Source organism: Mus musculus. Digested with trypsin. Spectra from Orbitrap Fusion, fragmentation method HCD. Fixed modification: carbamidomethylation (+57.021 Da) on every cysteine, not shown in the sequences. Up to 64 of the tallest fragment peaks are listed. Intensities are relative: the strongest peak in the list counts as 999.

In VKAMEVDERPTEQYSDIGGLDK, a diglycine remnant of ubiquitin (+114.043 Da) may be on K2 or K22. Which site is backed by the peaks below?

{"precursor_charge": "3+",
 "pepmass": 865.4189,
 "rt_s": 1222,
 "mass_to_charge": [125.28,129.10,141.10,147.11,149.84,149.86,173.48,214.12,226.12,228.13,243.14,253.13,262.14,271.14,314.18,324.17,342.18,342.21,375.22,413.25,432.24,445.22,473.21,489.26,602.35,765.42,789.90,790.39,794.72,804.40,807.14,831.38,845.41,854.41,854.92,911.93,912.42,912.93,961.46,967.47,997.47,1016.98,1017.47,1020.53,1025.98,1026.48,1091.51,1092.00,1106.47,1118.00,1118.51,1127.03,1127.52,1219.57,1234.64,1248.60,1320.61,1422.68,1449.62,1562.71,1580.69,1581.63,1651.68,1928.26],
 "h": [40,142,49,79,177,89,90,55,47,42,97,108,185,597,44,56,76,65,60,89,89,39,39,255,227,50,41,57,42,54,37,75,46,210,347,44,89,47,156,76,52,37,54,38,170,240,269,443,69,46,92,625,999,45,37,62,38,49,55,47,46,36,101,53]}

The assignment to K2 agrees with y6 at 602.35, y19²⁺ at 1091.51 and y20²⁺ at 1127.03, while the assignment to K22 does not. K2 bears the modification, and the peptide is VK[+114.0429]AMEVDERPTEQYSDIGGLDK.

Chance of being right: 0.99
Assignments:
ion	m/z
y1	147.11
y2	262.14
y3	375.22
y4	432.24
y5	489.26
y6	602.35
y8	804.40
y9	967.47
y13	1422.68
y14²⁺	789.90
y15²⁺	854.41
y16²⁺	911.93
y17²⁺	961.46
y18²⁺	1025.98
y19²⁺	1091.51
y20²⁺	1127.03
b2	342.21
b3	413.25
y1-H2O	129.10
y15-H2O²⁺	845.41
y18-H2O²⁺	1016.98
y18-NH3²⁺	1017.47
y20-H2O²⁺	1118.00
y20-NH3²⁺	1118.51
int(IGG)	228.13
int(K[+114.0429]AM)	445.22
y14²⁺ isotope	790.39
y15²⁺ isotope	854.92
y18²⁺ isotope	1026.48
y19²⁺ isotope	1092.00
y20²⁺ isotope	1127.52